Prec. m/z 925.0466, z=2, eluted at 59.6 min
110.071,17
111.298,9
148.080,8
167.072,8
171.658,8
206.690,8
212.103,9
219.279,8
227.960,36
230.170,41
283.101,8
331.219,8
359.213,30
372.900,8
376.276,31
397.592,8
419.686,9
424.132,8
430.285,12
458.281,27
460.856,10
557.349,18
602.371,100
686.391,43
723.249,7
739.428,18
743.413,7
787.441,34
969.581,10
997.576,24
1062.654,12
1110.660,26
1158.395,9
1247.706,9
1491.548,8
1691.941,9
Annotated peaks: y1 +K(tmt) (376.276); y3 +PE (602.371); y4 +H (739.428); y7 +PLL (1062.654); b1 +(tmt)-E (359.213); b2 +V (458.281); b3 +V (557.349); b4 +E (686.391); b5 +T (787.441); b7 +PL (997.576); b8 +L (1110.660); a1 (331.219); a2 (430.285); a7 (969.581); immonium H (110.071); intact tag (230.170)
Putative peptide: (tmt)-EVVETPLLHPEK(tmt)
Conf.: almost certain
Mods: a TMT 6/10/11-plex tag on the N-terminus and a TMT 6/10/11-plex tag on K12 | Theoretical neutral mass: 1848.0762 Da | Cleavages seen: 9 of 11 | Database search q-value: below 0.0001 | Protein match: 26S proteasome regulatory subunit 7 (Rpt1, Q7KMQ0) | Residues whose order the peaks leave open: P6-L7, P10-E11

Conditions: This one is from Drosophila melanogaster. Recorded for this sample: material: embryos; time: 18-24 h after egg laying; extract: anti-HA immunoprecipitation; mixed conditions: BRWD3-HA IP and Oregon-R control IP, 3 replicates each. The digesting enzyme was trypsin. Spectra were recorded on Orbitrap Fusion using HCD fragmentation.